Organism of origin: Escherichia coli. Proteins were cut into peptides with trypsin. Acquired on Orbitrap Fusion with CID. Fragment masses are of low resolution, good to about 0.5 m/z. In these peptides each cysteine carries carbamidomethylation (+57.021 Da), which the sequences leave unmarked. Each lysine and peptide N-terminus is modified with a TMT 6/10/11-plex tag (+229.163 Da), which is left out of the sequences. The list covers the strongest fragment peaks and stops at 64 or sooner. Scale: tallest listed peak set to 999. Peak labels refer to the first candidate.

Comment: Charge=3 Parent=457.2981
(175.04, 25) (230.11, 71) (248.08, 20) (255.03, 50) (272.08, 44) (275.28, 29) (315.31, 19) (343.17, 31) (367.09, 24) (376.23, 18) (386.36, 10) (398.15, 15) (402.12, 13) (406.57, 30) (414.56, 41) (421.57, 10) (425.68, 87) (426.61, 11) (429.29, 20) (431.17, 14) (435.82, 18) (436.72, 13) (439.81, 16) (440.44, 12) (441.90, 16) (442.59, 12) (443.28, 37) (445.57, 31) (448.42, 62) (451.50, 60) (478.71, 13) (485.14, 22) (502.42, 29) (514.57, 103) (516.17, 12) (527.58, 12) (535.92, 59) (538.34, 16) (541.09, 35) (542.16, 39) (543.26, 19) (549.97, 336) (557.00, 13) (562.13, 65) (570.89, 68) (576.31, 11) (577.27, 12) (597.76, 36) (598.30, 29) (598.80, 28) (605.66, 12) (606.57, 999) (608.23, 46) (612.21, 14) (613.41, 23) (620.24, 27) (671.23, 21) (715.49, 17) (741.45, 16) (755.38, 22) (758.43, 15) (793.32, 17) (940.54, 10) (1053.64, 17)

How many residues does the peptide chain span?
Number of residues: 8.

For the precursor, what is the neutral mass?
1368.872 Da, calculated as (m/z − 1.00728) × 3.

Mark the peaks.
175.04: y1, 255.03: y2-NH3, 272.08: y2, 343.17: b1, 514.57: y7(2+), 542.16: b3, 549.97: b6(2+), 598.30: b7(2+), 613.41: b4

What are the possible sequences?
LAQAQKPR
Est. probability: 0.99

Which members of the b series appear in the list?
b1, b3, b4, b6 and b7.